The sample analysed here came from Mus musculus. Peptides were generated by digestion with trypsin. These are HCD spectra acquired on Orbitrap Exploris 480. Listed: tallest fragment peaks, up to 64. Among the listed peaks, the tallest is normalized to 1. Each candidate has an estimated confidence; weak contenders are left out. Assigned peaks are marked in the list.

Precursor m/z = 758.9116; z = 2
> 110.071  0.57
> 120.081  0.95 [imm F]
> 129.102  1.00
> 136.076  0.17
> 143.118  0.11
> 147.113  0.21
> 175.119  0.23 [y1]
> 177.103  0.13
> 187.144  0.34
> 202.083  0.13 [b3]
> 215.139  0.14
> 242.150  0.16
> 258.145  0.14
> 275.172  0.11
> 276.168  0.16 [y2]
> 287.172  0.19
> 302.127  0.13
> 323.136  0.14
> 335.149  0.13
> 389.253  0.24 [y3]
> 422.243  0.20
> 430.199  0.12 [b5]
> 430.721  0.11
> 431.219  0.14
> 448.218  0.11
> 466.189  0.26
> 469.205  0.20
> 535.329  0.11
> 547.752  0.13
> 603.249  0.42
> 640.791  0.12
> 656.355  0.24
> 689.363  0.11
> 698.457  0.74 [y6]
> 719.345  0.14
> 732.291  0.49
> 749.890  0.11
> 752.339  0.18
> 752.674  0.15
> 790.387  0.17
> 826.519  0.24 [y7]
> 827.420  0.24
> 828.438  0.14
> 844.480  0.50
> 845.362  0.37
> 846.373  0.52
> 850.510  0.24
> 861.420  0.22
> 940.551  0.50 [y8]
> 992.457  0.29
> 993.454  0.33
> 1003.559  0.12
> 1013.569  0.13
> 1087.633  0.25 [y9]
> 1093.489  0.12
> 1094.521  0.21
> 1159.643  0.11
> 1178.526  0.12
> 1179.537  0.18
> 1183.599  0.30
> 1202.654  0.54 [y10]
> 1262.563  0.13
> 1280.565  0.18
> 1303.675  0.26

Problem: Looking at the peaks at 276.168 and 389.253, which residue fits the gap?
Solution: They sit 113.085 apart, and that matches leucine or isoleucine (L/I) (residue mass 113.084).

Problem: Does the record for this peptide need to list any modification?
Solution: No, none.

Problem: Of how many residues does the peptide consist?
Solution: The peptide has 14 residues.

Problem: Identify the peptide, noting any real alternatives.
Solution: SGGIDFNQPLVITR 99%

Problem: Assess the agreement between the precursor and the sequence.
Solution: The error is +2.7 ppm relative to the theoretical m/z of 758.9095.